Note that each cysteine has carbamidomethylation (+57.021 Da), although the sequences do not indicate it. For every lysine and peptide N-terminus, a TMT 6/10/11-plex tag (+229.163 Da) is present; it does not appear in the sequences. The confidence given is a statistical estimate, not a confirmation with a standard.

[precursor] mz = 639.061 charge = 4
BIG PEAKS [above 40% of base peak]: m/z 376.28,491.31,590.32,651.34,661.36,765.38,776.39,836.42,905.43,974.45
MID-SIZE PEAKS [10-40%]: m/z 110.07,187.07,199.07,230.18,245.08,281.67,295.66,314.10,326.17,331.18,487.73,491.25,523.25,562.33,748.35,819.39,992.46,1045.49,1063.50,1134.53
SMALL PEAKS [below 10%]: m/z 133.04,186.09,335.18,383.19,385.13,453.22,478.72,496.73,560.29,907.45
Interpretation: DQSHNENEEDKVSSSSFR (prob. 60%)
Peaks accounted for: 110.07 imm H, 560.29 b3

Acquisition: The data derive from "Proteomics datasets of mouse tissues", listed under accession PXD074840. The biological source of the sample is Mus musculus. Experimental condition: strain: C57BL/6N; sex: male and female mixed in TMT set. Protease for the digest: trypsin. Instrument: Orbitrap Exploris 240; fragmentation: HCD.